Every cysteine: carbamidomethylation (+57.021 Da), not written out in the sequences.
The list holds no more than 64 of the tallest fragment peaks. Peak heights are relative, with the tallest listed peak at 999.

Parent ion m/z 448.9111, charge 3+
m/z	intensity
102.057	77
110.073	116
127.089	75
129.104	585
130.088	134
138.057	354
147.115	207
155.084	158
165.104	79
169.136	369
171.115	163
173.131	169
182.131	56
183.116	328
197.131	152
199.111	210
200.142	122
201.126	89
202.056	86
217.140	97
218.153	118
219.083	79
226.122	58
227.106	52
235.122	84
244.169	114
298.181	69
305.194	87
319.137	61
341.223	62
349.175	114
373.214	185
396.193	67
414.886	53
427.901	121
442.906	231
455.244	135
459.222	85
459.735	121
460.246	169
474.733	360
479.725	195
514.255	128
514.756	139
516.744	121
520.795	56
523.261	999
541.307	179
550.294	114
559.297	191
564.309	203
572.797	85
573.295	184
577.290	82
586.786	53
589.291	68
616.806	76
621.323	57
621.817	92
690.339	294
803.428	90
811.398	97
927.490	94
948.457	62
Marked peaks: 147.12 -> y1 +K | 373.21 -> y3 +PE | 460.25 -> y4 +S | 589.29 -> y5 +E | 690.34 -> y6 +T | 803.43 -> y7 +I | 559.30 -> y10^2 +ADK | 129.10 -> y1-H2O | 130.09 -> y1-NH3 | 550.29 -> y10-H2O^2 | 396.19 -> b4-H2O | 200.14 -> a2 | 442.91 -> prec-H2O^3 | 102.06 -> E immonium
Putative peptide: QVADKITESPEK, near certain, 99%
Modifications: none; Formula: C57H97N15O22; Calculated monoisotopic mass: 1343.6933 Da; Precursor error: +13.5 ppm; Bond coverage: 7 of 11; Order taken from the database: Q1-V2, A3-K5, P10-E11

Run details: Conditions of this sample: material: bacterial cells; medium: meat simulation medium; time: exponential growth phase. Proteins were digested with trypsin. MS instrument: Q Exactive HF-X | fragmentation: HCD.